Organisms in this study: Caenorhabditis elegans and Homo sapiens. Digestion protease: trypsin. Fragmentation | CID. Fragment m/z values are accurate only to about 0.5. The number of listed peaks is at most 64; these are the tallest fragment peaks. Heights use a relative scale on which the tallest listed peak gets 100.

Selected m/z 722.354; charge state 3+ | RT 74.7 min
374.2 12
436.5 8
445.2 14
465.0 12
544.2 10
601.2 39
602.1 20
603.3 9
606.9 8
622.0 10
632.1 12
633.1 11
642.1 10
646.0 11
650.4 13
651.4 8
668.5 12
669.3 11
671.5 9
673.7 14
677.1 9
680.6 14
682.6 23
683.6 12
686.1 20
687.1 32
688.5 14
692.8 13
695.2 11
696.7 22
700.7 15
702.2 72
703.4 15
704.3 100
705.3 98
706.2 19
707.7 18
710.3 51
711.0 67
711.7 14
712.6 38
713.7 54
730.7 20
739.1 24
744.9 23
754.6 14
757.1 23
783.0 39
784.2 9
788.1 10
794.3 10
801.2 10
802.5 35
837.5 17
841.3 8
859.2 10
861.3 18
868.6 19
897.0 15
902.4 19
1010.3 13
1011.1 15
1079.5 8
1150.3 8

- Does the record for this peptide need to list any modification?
  Yes, the peptide is modified: methylthio (MMTS) blocking on C1.

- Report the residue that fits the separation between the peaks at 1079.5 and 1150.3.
  Taking the difference yields 70.8, in agreement with alanine (A), residue mass 71.0.

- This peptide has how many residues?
  21 residues long.

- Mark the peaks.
  374.2 y3 +QVK, 445.2 y4 +A, 544.2 y5 +V, 601.2 y6 +G, 702.2 y7 +T, 801.2 y8 +V, 902.4 y9 +T, 794.3 b7, 1079.5 b10 +EGV, 1150.3 b11 +A, 682.6 b13(2+) +LT, 783.0 b15(2+) +VT, 802.5 b16-H2O(2+), 622.0 y13(2+) or b5, 602.1 y6 isotope, 703.4 y7 isotope

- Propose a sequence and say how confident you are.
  {"C[+45.9877]EDVETAEGVALTVTGVAQVK": "firm, 99%"}